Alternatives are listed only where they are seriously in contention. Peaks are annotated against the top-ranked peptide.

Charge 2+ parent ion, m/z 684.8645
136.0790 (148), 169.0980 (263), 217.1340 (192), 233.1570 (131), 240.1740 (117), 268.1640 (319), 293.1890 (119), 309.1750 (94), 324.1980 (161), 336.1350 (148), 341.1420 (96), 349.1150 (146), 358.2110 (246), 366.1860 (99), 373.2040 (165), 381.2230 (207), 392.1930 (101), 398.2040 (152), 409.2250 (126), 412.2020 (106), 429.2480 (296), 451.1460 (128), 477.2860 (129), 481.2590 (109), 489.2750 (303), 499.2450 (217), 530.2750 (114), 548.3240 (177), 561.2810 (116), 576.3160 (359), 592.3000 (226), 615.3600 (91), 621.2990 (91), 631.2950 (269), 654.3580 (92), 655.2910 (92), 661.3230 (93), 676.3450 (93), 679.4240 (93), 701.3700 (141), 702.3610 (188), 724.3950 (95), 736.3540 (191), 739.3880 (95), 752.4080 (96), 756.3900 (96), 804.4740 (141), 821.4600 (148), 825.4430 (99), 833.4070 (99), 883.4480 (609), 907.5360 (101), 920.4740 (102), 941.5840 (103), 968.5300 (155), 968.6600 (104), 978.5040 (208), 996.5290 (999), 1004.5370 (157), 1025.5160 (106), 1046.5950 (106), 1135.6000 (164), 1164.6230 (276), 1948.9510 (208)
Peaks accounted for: [(136.0790, "Imm-Y"), (217.1340, "a2"), (373.2040, "y4"), (392.1930, "b3"), (548.3240, "a5"), (576.3160, "b5"), (676.3450, "parent-NH3^2"), (739.3880, "b6"), (883.4480, "b8"), (968.5300, "a9"), (978.5040, "b9-H2O"), (996.5290, "b9"), (1164.6230, "b11")]
Possible sequences:
  FPFLAYSGIPAVS (almost certain)
Modifications: none; Monoisotopic mass: 1367.7125 Da; Mass error: +1.4 ppm; Protein: Transferrin receptor protein 1 (TFRC, P02786); Residues: 542-554; Organism: Homo sapiens; Measured neutral mass: 1367.714 Da; Order taken from the database: F1-F3, L4-A5, S7-G8, P10-A11, V12-S13

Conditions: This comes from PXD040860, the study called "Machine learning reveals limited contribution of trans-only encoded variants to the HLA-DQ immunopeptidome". The analysed material came from Homo sapiens. Recorded for this sample: run type: fraction series; strain: IHW09043; material: HLA-homozygous B lymphoblastoid cells; medium: RPMI with 15% fetal bovine serum and sodium pyruvate; extract: HLA-DQ-bound peptides (SPVL3 antibody affinity eluate); fraction: RP-HPLC fraction 26. Prep note: protease digestion skipped. Instrument: TripleTOF 5600.